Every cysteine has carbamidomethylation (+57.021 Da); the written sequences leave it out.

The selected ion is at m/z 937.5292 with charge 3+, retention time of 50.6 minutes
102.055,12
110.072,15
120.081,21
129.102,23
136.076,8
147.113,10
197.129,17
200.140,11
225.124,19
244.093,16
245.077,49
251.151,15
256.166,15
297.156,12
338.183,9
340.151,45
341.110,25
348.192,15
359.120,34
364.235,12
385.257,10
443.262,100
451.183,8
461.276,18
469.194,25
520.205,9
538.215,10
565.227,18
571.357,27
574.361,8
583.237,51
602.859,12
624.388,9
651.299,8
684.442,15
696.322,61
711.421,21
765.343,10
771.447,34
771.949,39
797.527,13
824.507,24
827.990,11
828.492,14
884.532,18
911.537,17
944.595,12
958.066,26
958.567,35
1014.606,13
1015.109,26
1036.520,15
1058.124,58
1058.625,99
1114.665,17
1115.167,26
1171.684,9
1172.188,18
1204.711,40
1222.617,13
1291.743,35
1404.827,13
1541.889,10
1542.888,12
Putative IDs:
1. [Gln->pyro-Glu]-QLDENISLFLIHLSPYFLLKPAQK - near certain
Formula: C135H208N30O35
Explained intensity: 88%
From protein: HEAT repeat-containing protein 1 (HEATR1, Q9H583)
Fragment annotation:
147.113 y1
443.262 y4
571.357 y5
684.442 y6
797.527 y7
944.595 y8
1204.711 y10
602.859 y10(2+)
1291.743 y11
1404.827 y12
1541.889 y13
771.447 y13(2+)
827.990 y14(2+)
884.532 y15(2+)
958.066 y16(2+)
1014.606 y17(2+)
1058.124 y18(2+)
1114.665 y19(2+)
1171.684 y20(2+)
225.124 b2
340.151 b3
469.194 b4
583.237 b5
696.322 b6
129.102 y1-18
451.183 b4-18
565.227 b5-18
765.343 b7-18
197.129 a2
244.093 internal EN
245.077 internal DE
251.151 internal IH
297.156 internal PAQ
338.183 internal HLS
341.110 internal DEN-18
348.192 internal SLF
359.120 internal DEN
364.235 internal LIH
461.276 internal ISLF
102.055 Imm-E
110.072 Imm-H
120.081 Imm-F
136.076 Imm-Y
771.949 y13(2+) isotope
828.492 y14(2+) isotope
958.567 y16(2+) isotope
1015.109 y17(2+) isotope
1058.625 y18(2+) isotope
1115.167 y19(2+) isotope
1172.188 y20(2+) isotope
1542.888 y13 isotope

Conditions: Sample: Homo sapiens. Protein digestion was performed with trypsin. The experiment used HCD for fragmentation.